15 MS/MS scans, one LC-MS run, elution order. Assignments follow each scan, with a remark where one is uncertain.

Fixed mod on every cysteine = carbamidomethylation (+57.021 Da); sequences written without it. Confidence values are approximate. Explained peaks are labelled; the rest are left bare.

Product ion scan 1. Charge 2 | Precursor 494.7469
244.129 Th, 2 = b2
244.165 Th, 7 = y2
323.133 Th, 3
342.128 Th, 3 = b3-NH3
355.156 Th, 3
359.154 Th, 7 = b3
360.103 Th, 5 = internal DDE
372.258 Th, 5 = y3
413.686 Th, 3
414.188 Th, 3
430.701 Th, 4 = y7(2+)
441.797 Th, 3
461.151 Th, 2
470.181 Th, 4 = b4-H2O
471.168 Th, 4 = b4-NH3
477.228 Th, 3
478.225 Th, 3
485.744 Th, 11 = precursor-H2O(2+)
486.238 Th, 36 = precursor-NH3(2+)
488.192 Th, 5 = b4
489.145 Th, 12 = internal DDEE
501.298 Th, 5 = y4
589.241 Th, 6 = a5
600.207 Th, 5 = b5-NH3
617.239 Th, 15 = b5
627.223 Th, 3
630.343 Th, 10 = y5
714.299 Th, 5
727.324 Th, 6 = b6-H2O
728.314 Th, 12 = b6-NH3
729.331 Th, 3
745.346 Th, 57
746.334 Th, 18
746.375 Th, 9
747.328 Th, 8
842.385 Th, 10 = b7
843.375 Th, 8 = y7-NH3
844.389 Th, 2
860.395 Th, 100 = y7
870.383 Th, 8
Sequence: KDDEEKPK, 0.99
Mods: none
Matched intensity: 67%

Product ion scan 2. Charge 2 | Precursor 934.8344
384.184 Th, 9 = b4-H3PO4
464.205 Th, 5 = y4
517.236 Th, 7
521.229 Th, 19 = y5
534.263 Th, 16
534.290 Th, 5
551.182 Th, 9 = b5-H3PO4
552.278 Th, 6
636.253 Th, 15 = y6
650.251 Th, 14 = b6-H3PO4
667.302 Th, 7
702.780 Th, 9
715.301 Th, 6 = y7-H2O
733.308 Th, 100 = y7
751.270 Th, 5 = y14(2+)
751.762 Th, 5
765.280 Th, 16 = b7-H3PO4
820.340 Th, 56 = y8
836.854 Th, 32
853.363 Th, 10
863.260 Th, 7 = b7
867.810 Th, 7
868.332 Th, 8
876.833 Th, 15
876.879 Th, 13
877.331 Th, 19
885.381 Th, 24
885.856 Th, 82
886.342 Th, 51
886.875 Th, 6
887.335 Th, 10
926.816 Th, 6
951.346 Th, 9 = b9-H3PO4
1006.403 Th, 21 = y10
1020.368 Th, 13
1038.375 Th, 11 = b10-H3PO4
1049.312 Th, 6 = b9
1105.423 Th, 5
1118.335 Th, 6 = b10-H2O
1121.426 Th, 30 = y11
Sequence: S(ph)SINS(ph)VDGESPN(deam)GSSDR, 0.90
Mods: phosphorylation on S1, phosphorylation on S5 and deamidation on N12
Matched intensity: 49%
Organism: Homo sapiens

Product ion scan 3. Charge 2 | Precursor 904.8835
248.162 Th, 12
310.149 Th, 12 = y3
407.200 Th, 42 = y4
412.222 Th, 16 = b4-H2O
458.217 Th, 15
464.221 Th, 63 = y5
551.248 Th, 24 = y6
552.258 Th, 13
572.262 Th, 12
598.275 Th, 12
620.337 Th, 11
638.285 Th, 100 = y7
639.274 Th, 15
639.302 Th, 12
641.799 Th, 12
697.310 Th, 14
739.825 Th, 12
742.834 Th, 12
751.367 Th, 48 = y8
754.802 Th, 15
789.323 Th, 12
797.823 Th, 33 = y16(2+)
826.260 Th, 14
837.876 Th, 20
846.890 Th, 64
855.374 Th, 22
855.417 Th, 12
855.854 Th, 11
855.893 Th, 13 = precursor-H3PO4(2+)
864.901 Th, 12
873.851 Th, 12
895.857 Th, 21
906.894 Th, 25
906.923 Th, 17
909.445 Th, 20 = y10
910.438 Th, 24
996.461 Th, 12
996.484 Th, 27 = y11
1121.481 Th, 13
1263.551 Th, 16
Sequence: TLSQSS(ph)ESGTLSSGPPGH, 0.40; else TLSQS(ph)SESGTLSSGPPGH, 0.35; else TLS(ph)QSSESGTLSSGPPGH, 0.15
Organism: Homo sapiens

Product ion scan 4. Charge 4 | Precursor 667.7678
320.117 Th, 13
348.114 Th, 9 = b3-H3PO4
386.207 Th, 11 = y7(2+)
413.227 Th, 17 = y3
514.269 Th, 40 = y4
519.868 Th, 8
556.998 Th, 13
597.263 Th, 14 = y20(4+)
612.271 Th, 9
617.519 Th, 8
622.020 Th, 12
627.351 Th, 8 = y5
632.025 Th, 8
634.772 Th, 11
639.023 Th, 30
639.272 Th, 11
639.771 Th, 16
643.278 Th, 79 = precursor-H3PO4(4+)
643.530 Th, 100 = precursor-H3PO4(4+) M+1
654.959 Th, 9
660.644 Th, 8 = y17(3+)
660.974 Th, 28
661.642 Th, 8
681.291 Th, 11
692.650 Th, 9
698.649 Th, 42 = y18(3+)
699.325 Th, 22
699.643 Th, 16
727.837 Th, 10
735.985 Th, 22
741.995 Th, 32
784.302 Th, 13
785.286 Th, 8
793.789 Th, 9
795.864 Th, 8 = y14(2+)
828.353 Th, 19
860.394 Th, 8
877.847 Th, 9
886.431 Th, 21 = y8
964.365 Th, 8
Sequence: DS(ph)YENFNQHHEDSVDGSLTHTR, 0.70; else DSYENFNQHHEDS(ph)VDGSLTHTR, 0.15; else DSY(ph)ENFNQHHEDSVDGSLTHTR, 0.05
Organism: Homo sapiens

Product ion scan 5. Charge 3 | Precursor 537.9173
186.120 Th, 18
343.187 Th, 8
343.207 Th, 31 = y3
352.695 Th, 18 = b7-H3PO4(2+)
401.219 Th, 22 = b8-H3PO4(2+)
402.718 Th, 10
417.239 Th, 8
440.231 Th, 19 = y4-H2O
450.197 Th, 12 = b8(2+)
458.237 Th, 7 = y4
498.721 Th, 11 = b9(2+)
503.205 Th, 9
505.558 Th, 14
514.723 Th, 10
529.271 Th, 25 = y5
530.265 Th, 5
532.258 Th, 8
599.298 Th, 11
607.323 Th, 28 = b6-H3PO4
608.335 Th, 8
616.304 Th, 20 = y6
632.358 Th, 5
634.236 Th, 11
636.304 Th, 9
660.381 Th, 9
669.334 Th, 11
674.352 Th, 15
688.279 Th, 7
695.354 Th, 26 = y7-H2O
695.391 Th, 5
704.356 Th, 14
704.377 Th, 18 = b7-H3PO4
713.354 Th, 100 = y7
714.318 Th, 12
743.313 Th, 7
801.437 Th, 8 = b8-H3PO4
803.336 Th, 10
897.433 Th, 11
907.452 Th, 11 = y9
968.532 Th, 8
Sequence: STLHVS(ph)PPPSADPAR, 0.85; else S(ph)TLHVSPPPSADPAR, 0.10
Mods: phosphorylation on S6
Matched intensity: 59%
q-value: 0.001
Organism: Homo sapiens

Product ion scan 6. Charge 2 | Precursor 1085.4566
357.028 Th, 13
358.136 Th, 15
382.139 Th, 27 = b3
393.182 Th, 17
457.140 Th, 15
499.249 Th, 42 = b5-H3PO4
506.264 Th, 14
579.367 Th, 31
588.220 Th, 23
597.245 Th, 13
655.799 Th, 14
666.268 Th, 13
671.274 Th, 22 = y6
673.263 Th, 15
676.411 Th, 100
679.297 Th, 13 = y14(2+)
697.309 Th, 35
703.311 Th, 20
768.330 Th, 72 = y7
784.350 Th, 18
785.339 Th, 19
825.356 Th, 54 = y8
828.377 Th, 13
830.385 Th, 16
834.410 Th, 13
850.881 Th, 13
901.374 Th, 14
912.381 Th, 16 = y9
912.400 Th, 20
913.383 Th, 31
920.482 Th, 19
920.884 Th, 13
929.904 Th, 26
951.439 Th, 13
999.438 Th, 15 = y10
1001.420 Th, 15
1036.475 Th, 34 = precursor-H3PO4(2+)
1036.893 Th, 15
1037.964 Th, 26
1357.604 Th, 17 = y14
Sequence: TLS(ph)QSSESGTLSSGPPGHTME, 0.35; else TLSQS(ph)SESGTLSSGPPGHTME, 0.30; else T(ph)LSQSSESGTLSSGPPGHTME, 0.10; else TLSQSS(ph)ESGTLSSGPPGHTME, 0.05
Organism: Homo sapiens

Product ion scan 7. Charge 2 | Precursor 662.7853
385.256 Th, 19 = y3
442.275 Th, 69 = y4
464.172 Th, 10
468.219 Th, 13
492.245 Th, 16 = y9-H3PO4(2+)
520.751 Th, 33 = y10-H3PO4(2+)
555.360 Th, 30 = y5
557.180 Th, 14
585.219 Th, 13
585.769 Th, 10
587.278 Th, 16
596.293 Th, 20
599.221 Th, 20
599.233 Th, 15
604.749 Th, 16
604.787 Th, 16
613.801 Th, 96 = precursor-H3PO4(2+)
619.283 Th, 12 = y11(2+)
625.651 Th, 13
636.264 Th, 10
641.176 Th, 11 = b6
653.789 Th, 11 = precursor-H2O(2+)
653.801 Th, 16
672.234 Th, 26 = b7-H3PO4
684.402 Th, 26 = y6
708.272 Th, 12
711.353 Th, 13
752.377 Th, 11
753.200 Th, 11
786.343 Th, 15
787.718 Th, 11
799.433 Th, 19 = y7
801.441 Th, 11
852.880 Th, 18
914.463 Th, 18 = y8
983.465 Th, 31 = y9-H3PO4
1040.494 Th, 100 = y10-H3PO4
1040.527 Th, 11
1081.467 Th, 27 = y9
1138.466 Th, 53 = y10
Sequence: SVGS(ph)DDELGPIR, 0.99
Mods: phosphorylation on S4
Matched intensity: 66%
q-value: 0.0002
Organism: Homo sapiens

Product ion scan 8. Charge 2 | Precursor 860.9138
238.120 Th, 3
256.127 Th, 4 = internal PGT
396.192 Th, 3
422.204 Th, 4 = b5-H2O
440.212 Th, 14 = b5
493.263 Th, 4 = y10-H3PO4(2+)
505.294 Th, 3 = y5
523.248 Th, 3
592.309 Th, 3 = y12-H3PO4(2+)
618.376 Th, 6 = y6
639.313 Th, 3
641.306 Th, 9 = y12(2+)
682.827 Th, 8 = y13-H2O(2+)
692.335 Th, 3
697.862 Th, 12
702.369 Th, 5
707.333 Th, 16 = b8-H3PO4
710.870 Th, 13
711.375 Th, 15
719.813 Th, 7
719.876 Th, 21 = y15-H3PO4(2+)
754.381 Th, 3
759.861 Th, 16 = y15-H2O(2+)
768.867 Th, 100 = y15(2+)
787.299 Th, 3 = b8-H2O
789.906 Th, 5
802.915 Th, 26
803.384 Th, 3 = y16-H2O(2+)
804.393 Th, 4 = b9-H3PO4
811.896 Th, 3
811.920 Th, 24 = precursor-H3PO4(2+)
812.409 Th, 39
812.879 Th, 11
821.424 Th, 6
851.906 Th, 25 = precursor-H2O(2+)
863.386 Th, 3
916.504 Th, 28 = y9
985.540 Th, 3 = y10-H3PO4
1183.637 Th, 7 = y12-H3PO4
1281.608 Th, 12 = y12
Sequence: PSPGTPTS(ph)PSNLTSGLK, 0.85
Mods: phosphorylation on S8
Matched intensity: 66%
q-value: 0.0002
Organism: Homo sapiens

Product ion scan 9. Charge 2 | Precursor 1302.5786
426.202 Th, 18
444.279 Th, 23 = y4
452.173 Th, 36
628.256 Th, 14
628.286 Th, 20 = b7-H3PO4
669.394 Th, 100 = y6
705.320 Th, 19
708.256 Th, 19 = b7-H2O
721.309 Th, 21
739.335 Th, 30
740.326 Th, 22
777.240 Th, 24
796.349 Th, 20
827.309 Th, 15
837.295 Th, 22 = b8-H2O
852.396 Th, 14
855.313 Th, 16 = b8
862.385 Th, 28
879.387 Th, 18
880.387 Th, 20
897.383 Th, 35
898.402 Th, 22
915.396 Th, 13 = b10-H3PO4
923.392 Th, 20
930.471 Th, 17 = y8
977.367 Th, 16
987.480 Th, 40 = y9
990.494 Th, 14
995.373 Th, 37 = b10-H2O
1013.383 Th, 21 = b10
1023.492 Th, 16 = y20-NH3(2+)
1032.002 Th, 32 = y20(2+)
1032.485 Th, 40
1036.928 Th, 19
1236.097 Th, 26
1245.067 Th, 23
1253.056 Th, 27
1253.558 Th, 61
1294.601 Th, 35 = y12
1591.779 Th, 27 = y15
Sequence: SISSS(ph)PSEGTPTVGSYGCTPQSLPK, 0.45; else SISS(ph)SPSEGTPTVGSYGCTPQSLPK, 0.15; else S(ph)ISSSPSEGTPTVGSYGCTPQSLPK, 0.15; else SIS(ph)SSPSEGTPTVGSYGCTPQSLPK, 0.10
Organism: Homo sapiens

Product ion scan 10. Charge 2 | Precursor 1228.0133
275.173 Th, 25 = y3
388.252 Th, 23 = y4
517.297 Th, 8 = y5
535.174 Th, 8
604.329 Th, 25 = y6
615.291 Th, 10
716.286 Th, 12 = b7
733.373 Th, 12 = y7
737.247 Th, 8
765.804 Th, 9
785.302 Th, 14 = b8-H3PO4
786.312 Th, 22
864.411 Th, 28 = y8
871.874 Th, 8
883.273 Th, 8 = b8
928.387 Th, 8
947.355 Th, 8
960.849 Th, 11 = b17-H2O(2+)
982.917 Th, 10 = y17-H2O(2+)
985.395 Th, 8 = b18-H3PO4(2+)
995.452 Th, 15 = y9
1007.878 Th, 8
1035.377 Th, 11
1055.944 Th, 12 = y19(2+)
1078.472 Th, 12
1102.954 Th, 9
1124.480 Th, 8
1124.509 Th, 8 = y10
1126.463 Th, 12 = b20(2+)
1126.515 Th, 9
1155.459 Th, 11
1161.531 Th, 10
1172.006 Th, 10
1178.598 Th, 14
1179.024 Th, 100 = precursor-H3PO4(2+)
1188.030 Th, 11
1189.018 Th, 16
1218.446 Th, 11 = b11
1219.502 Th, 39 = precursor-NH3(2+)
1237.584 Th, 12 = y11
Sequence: SEQGAQDS(ph)PTHLEMMESELAGK, 0.95
Mods: phosphorylation on S8
Matched intensity: 65%
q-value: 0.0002
Organism: Homo sapiens

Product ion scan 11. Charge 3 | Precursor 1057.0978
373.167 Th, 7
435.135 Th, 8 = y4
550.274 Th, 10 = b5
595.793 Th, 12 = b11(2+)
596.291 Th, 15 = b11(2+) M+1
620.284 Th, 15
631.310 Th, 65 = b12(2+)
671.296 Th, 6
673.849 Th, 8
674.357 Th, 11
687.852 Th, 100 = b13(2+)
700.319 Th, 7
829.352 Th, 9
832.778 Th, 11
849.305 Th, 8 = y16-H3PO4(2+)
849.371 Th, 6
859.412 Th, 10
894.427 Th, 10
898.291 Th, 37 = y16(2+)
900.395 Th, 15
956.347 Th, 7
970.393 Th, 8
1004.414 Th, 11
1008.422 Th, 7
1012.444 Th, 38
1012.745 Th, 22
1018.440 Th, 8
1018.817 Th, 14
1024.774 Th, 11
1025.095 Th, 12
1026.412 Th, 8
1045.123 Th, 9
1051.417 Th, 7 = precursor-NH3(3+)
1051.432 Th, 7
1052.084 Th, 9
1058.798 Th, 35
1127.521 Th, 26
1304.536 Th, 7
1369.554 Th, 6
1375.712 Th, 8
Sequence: MLPHAPGVQMQAIPEDAVHEDS(ph)GDEDGED, 0.60

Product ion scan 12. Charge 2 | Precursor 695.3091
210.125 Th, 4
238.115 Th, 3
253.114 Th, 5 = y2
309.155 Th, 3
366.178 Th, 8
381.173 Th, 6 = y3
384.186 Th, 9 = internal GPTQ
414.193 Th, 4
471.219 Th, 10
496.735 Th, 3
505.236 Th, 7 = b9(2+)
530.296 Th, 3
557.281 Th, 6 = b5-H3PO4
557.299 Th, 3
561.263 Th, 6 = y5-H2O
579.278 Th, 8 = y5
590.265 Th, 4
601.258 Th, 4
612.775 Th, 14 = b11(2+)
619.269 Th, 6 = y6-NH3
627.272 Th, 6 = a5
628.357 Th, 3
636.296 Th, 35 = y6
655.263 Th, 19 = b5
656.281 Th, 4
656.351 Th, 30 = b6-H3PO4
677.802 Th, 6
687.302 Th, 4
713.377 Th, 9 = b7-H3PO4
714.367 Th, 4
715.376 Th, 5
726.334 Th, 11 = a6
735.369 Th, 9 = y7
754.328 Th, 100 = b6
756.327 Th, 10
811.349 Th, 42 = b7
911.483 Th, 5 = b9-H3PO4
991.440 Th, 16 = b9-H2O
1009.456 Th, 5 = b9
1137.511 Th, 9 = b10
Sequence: RMS(ph)SLVGPTQSF, 0.60; else RMSS(ph)LVGPTQSF, 0.35
Organism: Homo sapiens

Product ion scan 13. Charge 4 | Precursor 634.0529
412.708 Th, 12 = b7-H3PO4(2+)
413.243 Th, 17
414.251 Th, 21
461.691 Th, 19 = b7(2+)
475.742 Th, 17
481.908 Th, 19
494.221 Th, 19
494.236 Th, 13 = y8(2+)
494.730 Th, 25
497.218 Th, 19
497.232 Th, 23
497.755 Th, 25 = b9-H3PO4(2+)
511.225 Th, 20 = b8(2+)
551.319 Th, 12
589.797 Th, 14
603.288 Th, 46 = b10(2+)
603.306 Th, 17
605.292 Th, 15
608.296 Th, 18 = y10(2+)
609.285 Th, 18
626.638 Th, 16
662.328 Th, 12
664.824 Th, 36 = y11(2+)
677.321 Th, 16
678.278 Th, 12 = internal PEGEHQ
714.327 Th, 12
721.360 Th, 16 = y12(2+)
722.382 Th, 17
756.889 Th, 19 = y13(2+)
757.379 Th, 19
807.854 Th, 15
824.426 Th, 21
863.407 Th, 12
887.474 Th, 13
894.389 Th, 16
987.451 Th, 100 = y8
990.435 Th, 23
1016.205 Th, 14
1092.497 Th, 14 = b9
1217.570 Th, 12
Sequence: IKS(ph)HNDFVAILDLPEGEHQYK, 0.90
Mods: phosphorylation on S3
Matched intensity: 43%
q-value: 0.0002
Organism: Homo sapiens

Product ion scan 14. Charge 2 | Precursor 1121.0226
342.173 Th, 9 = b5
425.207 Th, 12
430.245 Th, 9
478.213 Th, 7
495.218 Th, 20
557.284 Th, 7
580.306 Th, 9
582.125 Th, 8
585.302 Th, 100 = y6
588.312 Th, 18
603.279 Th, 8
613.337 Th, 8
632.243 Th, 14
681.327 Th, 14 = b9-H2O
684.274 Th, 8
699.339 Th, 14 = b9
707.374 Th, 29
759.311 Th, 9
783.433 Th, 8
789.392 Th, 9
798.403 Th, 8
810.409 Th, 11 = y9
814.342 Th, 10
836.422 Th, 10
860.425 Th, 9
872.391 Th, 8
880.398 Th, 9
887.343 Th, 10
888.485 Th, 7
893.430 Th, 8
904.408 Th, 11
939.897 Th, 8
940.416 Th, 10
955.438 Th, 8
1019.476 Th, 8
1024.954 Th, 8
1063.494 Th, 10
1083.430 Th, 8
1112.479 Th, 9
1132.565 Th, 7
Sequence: GAAAAATGQPGTAPAGT(ph)PGAPPLAGM, 0.45; else GAAAAATGQPGT(ph)APAGTPGAPPLAGM, 0.15

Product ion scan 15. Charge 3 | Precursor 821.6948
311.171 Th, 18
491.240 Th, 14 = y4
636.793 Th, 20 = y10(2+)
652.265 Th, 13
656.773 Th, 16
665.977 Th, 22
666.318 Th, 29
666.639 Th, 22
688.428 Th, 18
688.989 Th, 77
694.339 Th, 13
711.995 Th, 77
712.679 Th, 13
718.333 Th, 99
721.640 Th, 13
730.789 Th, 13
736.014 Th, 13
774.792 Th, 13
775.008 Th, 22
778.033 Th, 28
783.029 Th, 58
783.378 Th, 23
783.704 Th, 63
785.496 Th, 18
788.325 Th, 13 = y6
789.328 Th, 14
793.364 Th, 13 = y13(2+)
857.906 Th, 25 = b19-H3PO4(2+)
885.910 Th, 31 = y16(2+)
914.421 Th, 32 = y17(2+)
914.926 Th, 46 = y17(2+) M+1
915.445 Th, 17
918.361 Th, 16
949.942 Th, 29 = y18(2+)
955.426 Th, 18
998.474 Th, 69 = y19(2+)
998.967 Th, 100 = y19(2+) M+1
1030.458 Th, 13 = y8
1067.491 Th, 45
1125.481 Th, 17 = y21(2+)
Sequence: AAASS(ph)PAGGGAEALELLEHCGVCR, 0.70; else AAAS(ph)SPAGGGAEALELLEHCGVCR, 0.15
Organism: Homo sapiens

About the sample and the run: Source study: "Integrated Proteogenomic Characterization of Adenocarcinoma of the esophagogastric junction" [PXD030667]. The sample under study is from Homo sapiens. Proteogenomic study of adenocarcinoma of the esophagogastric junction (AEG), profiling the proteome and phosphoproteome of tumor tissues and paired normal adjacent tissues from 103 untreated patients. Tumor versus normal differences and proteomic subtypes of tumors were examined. Tissue ground in liquid nitrogen, Triton X-100 lysis, TCA precipitation, trypsin digestion; IMAC phosphopeptide enrichment for phosphoproteome; nanoElute nanoLC on 25 cm C18 column, timsTOF Pro in PASEF mode. Digestion enzyme: trypsin.